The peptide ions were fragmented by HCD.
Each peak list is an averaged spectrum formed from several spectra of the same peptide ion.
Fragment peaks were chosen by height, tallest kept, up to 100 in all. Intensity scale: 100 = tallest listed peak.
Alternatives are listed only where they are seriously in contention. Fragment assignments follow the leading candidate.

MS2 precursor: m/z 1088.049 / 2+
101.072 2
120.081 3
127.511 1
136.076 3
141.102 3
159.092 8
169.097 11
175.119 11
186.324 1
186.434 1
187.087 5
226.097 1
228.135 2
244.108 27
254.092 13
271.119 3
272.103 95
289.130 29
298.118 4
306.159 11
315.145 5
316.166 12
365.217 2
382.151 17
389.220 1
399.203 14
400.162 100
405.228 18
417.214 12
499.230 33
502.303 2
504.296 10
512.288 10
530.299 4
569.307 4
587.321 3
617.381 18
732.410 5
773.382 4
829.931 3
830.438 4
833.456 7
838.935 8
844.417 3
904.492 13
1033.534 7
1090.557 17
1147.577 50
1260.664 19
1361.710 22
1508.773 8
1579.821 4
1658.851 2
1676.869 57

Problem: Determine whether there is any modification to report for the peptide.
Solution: Yes, the peptide carries formylation on the N-terminus.

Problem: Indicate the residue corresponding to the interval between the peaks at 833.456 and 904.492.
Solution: Measured gap 71.036 versus residue mass 71.037: a match to alanine (A).

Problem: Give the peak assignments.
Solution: 175.12: y1 +R; 306.16: y2 +M; 405.23: y3 +V; 504.30: y4 +V; 617.38: y5 +I; 732.41: y6 +D; 833.46: y7 +T; 904.49: y8 +A; 1033.53: y9 +E; 1090.56: y10 +G; 1147.58: y11 +G; 1260.66: y12 +L; 1361.71: y13 +T; 1508.77: y14 +F; 1579.82: y15 +A; 1676.87: y16 +P; 838.94: y16^2+; 272.10: b2 +(+27.99)-GW; 400.16: b3 +Q; 499.23: b4 +V; 289.13: y2-NH3; 1658.85: y16-H2O; 829.93: y16-H2O^2+; 254.09: b2-H2O; 382.15: b3-H2O; 244.11: a2; 141.10: int PA-CO; 169.10: int PA; 228.14: int QV; 315.15: int WQ; 316.17: int PAF; 417.21: int PAFT; 530.30: int PAFTL; 587.32: int PAFTLG; 101.07: Q immonium; 120.08: F immonium; 159.09: W immonium; 830.44: y16-H2O^2+ isotope

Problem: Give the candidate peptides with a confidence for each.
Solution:
- (+27.99)-GWQVPAFTLGGEATDIVVMR [0.99]

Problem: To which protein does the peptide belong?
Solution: Glutamate decarboxylase alpha (gadA, P69908), residues 403 to 422; it is shared, with other genes numbering 1.

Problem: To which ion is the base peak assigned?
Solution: m/z 400.162: b3, the first 3 residues (GWQ), charge 1+.

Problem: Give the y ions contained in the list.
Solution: y1, y2, y3, y4, y5, y6, y7, y8, y9, y10, y11, y12, y13, y14, y15 and y16.